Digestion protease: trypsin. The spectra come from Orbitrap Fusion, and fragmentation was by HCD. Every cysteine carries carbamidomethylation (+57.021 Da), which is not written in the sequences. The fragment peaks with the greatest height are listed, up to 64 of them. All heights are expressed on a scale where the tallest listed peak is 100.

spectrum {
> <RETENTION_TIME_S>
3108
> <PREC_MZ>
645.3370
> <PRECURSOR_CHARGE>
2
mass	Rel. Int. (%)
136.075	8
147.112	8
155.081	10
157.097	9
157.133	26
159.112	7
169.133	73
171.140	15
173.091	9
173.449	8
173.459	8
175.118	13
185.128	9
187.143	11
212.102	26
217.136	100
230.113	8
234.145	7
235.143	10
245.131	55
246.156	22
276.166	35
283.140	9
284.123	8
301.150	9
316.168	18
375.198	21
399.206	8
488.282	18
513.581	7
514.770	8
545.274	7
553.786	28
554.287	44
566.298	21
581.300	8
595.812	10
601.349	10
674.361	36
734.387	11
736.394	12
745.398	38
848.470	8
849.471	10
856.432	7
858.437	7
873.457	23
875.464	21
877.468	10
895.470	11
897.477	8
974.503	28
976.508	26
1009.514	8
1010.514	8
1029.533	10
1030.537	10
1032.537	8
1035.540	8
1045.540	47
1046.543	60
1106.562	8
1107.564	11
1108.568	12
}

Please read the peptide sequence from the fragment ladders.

The precursor, m/z 645.3370 with charge state 2+, has neutral mass 1288.659 Da.

From the C-terminus, the y series, with water plus one proton (19.018) as its origin:
y1 175.118: +156.100 = R
y2 246.156: +71.038 = A
y3 375.198: +129.042 = E
y4 488.282: +113.084 = L/I
y5 674.361: +186.079 = W
y6 745.398: +71.037 = A
y7 873.457: +128.059 = Q
y8 974.503: +101.046 = T
y9 1045.540: +71.037 = A
Subtracting the last y ion from MH+: 244.13 = maybe F + P, or L/I + M; order not shown

The b series goes from the N-terminus, and its starting value is a proton (1.007):
b2 245.131: +244.124 = maybe F + P, or L/I + M; order not shown
b3 316.168: +71.037 = A
b5 545.274: +229.106 = maybe Q + T; order not shown

What the steps support is [244.124 Da]ATQAWLEAR; they leave the rest open. L is written for L/I.

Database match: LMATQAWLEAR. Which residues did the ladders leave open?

The gap of 244.124 is LM, calculated 244.125.
Whole peptide: calculated 1288.660 Da, measured 1288.659.

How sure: secure, 99%
Marked peaks:
217.136  a2
1046.543  y9 isotope
245.131  b2
1045.540  y9
745.398  y6
674.361  y5
974.503  y8
873.457  y7
246.156  y2
375.198  y3
316.168  b3
488.282  y4
175.118  y1
283.140  ATQ-H2O internal
301.150  ATQ internal
399.206  b4-H2O
856.432  y7-NH3
545.274  b5